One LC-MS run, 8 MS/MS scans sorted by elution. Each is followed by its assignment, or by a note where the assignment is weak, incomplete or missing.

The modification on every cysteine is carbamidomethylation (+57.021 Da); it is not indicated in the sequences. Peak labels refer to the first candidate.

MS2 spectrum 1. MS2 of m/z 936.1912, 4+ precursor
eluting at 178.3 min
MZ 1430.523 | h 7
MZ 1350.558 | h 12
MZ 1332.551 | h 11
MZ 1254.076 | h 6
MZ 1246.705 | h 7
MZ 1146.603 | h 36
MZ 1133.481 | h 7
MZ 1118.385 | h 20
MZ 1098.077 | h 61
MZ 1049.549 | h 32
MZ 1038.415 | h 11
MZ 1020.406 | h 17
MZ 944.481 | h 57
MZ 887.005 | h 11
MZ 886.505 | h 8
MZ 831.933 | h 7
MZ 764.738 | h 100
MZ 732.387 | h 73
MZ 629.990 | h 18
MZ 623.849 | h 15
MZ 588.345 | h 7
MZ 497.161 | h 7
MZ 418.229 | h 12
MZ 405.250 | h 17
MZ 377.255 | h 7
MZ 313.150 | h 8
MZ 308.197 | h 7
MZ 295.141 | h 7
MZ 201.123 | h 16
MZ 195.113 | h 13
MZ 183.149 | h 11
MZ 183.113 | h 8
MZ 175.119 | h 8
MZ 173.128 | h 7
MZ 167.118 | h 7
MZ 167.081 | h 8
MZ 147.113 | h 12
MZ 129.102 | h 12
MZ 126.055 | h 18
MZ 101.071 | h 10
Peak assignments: 147.113 -> y1 +K; 418.229 -> y4 +AAE; 623.849 -> y11(2+); 944.481 -> y17(2+); 629.990 -> y17(3+); 1049.549 -> y19(2+) +PL; 1098.077 -> y20(2+) +P; 732.387 -> y20(3+); 1146.603 -> y21(2+) +P; 764.738 -> y21(3+); 129.102 -> y1-H2O; 1038.415 -> b9-H3PO4; 1118.385 -> b9-H2O; 1350.558 -> b12-H3PO4; 1430.523 -> b12-H2O; 201.123 -> a2; 167.118 -> internal PP-CO; 195.113 -> internal PP; 295.141 -> internal PSQ-H2O; 308.197 -> internal PPL; 313.150 -> internal PSQ; 405.250 -> internal PPPL; 497.161 -> internal HDED; 101.071 -> imm Q
Best candidate: EVS[Phospho]LMHDEDPSQPPPLPEGTQEPHLLRPDAAEK selected as M+2
Estimated confidence: 0.90
Other possibilities: n/a
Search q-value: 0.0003
Residues whose order the peaks leave open: E1-Q12, P15-L16, P17-E22, P23-D29, A30-E32

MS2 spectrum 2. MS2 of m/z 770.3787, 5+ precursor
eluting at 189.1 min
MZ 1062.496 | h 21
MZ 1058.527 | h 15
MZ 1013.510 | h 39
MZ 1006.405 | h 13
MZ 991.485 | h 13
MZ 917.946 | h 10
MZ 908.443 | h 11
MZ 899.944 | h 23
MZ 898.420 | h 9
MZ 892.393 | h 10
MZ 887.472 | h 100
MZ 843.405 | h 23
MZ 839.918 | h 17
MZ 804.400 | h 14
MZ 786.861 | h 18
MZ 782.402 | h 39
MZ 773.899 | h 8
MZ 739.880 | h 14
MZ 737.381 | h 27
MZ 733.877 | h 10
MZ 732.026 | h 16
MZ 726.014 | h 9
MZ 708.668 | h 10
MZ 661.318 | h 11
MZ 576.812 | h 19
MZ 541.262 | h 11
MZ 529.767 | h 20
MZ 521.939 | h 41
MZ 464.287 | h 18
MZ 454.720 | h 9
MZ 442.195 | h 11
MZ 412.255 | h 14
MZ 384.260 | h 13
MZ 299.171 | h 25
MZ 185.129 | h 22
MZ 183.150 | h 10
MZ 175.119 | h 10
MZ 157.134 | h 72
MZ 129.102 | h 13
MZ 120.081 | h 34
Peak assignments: 175.119 -> y1 +R; 733.877 -> y13(2+); 782.402 -> y14(2+) +P; 521.939 -> y14(3+); 887.472 -> y16(2+) +PL; 1006.405 -> b8; 454.720 -> b8-H3PO4(2+); 442.195 -> internal PSEQ; 541.262 -> internal PSEQV
Best candidate: ERPES[Phospho]PMVPSEQVVEEAVPLPPQALTTSQDGHRR selected as M+1
Estimated confidence: 0.60
Other possibilities: n/a

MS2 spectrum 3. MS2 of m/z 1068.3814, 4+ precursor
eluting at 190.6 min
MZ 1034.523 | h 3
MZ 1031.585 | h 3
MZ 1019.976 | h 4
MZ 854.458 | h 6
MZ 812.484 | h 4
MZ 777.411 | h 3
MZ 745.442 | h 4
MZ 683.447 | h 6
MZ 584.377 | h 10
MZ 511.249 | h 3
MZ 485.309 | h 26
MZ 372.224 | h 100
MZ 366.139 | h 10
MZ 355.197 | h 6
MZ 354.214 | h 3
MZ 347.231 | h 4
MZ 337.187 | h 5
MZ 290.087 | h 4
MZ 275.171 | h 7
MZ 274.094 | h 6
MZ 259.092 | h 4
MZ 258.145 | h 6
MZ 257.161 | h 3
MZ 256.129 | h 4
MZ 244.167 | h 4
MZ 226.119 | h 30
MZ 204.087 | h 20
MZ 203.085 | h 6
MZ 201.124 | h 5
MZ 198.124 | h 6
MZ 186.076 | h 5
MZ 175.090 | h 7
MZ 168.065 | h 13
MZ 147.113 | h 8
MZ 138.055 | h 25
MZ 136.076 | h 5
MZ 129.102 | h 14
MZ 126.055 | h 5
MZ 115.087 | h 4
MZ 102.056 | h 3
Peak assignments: 147.113 -> y1 +K; 275.171 -> y2 +Q; 372.224 -> y3 +P; 485.309 -> y4 +I; 584.377 -> y5 +V; 683.447 -> y6 +V; 812.484 -> y7 +E; 203.085 -> b2 +MA; 129.102 -> y1-H2O; 257.161 -> y2-H2O; 258.145 -> y2-NH3; 354.214 -> y3-H2O; 355.197 -> y3-NH3; 175.090 -> a2; 198.124 -> internal PQ-CO; 226.119 -> internal PQ; 259.092 -> internal EE; 102.056 -> imm E
Best candidate: MAPPPKEVEEDS[Phospho]EDEEM[Oxidation]S[Phospho]EDEEDDS[Phospho]S[Phospho]GEEVVIPQK
Estimated confidence: 0.35
Other possibilities: n/a

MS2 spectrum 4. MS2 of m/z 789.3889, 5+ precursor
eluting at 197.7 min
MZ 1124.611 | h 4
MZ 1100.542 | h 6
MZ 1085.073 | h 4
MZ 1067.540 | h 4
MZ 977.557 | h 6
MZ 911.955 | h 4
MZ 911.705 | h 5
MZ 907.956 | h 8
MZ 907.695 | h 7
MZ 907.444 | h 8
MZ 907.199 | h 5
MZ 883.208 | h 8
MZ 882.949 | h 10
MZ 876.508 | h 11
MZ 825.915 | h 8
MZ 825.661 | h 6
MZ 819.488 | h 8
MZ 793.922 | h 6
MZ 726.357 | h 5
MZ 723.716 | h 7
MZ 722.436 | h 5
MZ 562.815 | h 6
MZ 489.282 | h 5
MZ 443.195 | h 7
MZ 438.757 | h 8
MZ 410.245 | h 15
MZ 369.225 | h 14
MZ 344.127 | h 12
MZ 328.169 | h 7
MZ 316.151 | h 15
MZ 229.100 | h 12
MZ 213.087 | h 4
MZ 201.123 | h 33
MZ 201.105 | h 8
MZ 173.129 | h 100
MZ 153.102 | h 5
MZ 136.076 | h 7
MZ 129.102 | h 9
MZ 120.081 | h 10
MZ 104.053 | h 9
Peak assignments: 369.225 -> y3 +PPR; 722.436 -> y6 +PQK; 819.488 -> y7 +P; 410.245 -> y7(2+); 876.508 -> y8 +G; 438.757 -> y8(2+); 977.557 -> y9 +T; 489.282 -> y9(2+); 1124.611 -> y10 +F; 562.815 -> y10(2+); 793.922 -> y14(2+); 1085.073 -> y19(2+); 723.716 -> y19(3+); 201.123 -> b2 +SL; 316.151 -> b3 +D; 173.129 -> a2; 201.105 -> internal PM-CO; 213.087 -> internal DP; 229.100 -> internal PM; 328.169 -> internal PMV; 344.127 -> internal DPM; 443.195 -> internal DPMV; 104.053 -> imm M; 120.081 -> imm F; 136.076 -> imm Y
Best candidate: SLDPMVYMNDKS[Phospho]PLTPEKEVGYLEFTGPPQKPPR selected as M+2
Estimated confidence: 0.55
Other possibilities: SLDPMVYMNDKSPLT[Phospho]PEKEVGYLEFTGPPQKPPR selected as M+2 (prob. 0.25); SLDPMVY[Phospho]MNDKSPLTPEKEVGYLEFTGPPQKPPR selected as M+2 (prob. 0.05)
The peaks do not settle the modification site.

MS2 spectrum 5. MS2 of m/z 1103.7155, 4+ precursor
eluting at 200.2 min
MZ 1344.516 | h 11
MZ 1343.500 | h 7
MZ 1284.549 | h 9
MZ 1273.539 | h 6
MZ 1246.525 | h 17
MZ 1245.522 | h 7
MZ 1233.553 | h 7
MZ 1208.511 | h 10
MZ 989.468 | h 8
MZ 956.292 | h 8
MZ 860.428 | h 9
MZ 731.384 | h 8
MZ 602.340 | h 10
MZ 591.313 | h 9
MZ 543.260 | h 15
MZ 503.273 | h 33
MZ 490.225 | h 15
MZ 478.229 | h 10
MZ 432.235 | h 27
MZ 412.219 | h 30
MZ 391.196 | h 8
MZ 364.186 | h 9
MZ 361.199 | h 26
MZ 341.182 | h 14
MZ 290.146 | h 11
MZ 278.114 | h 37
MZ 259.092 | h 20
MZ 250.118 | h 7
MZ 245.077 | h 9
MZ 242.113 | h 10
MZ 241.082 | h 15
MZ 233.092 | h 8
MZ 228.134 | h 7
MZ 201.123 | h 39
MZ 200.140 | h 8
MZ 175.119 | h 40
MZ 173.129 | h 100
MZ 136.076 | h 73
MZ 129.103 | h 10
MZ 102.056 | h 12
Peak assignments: 175.119 -> y1 +R; 290.146 -> y2 +D; 490.225 -> y4 +AE; 201.123 -> b2 +SI; 364.186 -> b3 +Y; 478.229 -> b4 +N; 591.313 -> b5 +L; 956.292 -> y8-H3PO4; 173.129 -> a2; 200.140 -> internal NL-CO; 228.134 -> internal NL; 241.082 -> internal EE-H2O; 245.077 -> internal ED; 250.118 -> internal YN-CO; 259.092 -> internal EE; 278.114 -> internal YN; 391.196 -> internal IYN; 102.056 -> imm E; 136.076 -> imm Y
Best candidate: SIYNLNEDEELTHYGQSLADIEKHNDIVDS[Phospho]DS[Phospho]DAEDR selected as M+2
Estimated confidence: 0.40
Other possibilities: n/a

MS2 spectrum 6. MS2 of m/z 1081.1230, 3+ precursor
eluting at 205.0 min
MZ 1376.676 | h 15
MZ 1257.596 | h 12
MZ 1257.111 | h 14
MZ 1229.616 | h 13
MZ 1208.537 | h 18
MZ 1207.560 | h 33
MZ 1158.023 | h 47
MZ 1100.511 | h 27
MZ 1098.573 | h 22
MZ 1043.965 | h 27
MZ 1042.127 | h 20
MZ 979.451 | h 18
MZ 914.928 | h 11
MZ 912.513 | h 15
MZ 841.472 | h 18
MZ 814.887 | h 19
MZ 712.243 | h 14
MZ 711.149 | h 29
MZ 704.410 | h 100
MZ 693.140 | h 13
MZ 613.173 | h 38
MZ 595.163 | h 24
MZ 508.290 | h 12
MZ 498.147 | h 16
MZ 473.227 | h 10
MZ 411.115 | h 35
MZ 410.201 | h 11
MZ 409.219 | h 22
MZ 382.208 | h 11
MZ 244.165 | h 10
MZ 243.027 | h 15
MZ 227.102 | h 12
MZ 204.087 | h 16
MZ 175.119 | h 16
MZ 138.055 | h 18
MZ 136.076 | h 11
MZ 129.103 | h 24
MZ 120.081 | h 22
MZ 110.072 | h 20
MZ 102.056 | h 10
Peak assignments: 175.119 -> y1 +R; 409.219 -> y3 +FS; 508.290 -> y4 +V; 704.410 -> y6 +PV; 841.472 -> y7 +H; 912.513 -> y8 +A; 1098.573 -> y10 +GE; 1229.616 -> y11 +M; 1376.676 -> y12 +F; 814.887 -> y14(2+) +HD; 914.928 -> y16(2+) +AE; 979.451 -> y17(2+) +E; 1043.965 -> y18(2+) +E; 1100.511 -> y19(2+) +I; 1158.023 -> y20(2+) +D; 1207.560 -> y21(2+) +V; 1257.111 -> y22(2+) +V; 711.149 -> b6-NH3; 102.056 -> imm E; 110.072 -> imm H; 120.081 -> imm F
Best candidate: QDS[Phospho]DSDVVDIEEAEHDFMGEAHPVVFSR selected as M+1
Estimated confidence: 0.65
Other possibilities: QDSDS[Phospho]DVVDIEEAEHDFMGEAHPVVFSR selected as M+1 (prob. 0.30)
The peaks do not settle the modification site.

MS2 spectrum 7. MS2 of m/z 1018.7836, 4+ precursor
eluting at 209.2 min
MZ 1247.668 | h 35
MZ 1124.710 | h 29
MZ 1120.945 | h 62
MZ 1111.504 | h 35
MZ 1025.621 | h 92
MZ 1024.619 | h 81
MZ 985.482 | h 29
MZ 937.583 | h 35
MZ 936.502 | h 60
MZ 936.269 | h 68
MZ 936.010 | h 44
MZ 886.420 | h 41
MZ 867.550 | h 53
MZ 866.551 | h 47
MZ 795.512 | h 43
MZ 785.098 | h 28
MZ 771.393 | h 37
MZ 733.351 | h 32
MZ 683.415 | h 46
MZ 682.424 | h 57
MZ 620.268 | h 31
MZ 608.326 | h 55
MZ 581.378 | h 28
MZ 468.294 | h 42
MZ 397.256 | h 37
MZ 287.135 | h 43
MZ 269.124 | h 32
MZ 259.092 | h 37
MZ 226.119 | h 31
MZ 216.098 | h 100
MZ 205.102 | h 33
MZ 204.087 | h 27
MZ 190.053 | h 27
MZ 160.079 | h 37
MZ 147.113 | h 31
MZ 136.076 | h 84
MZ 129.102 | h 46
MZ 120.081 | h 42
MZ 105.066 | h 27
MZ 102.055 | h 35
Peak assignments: 608.326 -> y5; 771.393 -> y6 +Y; 886.420 -> y7 +D; 985.482 -> y8 +V; 936.502 -> y25(3+); 102.055 -> imm E; 120.081 -> imm F; 136.076 -> imm Y
Best candidate: MT[Phospho]PGNLGIVFGPTLLRPRPTEATVSLSSLVDYPHQAR selected as M+1
Estimated confidence: 0.25
Other possibilities: MTPGNLGIVFGPTLLRPRPTEATVSLSS[Phospho]LVDYPHQAR selected as M+1 (prob. 0.10); MTPGNLGIVFGPTLLRPRPTEATVSLS[Phospho]SLVDYPHQAR selected as M+1 (prob. 0.10)
The peaks do not settle the modification site.

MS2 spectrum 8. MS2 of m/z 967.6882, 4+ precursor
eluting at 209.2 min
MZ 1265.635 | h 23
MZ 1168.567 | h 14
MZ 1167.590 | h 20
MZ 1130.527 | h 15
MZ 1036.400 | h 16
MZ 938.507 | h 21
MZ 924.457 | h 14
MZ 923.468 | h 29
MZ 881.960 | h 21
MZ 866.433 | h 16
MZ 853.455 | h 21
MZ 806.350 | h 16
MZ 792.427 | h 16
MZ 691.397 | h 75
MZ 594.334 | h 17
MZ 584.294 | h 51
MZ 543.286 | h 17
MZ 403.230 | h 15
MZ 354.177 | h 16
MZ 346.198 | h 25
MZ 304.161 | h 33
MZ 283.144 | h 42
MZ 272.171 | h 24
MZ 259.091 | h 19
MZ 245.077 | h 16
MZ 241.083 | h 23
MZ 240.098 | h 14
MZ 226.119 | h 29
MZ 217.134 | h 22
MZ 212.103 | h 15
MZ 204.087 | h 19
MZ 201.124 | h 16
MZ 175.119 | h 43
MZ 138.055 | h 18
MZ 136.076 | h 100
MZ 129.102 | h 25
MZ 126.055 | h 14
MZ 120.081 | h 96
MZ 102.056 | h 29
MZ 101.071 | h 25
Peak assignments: 866.433 -> y10; 923.468 -> y11 +G; 1167.590 -> y13 +PF; 584.294 -> y13(2+); 129.102 -> y1-H2O; 102.056 -> imm E; 120.081 -> imm F
Best candidate: RTPSDDEEDNLFAPPKLTDEDFS[Phospho]PFGSGGGLFSGGK selected as M+1
Estimated confidence: 0.20
Other possibilities: RT[Phospho]PSDDEEDNLFAPPKLTDEDFSPFGSGGGLFSGGK selected as M+1 (prob. 0.15); RTPS[Phospho]DDEEDNLFAPPKLTDEDFSPFGSGGGLFSGGK selected as M+1 (prob. 0.10)
The peaks do not settle the modification site.

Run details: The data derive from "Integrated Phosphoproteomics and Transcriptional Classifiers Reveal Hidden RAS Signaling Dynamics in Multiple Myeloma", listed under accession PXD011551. Sample organism: Homo sapiens. Phosphoproteomics of human multiple myeloma cell lines to study RAS-related signaling. Here two lines, MM.1S and AMO-1, are profiled in three biological replicates each, label-free. Cells lysed in guanidine HCl, trypsin digested, desalted on C18, phosphopeptides enriched by Fe3+-IMAC; nanoLC 3.5 h gradient on C18, Q Exactive Plus, data-dependent HCD, label-free. Conditions of this sample: health: multiple myeloma; strain: MM.1S; extract: phosphopeptide enrichment (Fe3+-IMAC). Enzyme: trypsin. The spectra come from Q Exactive Plus, and fragmentation was by HCD.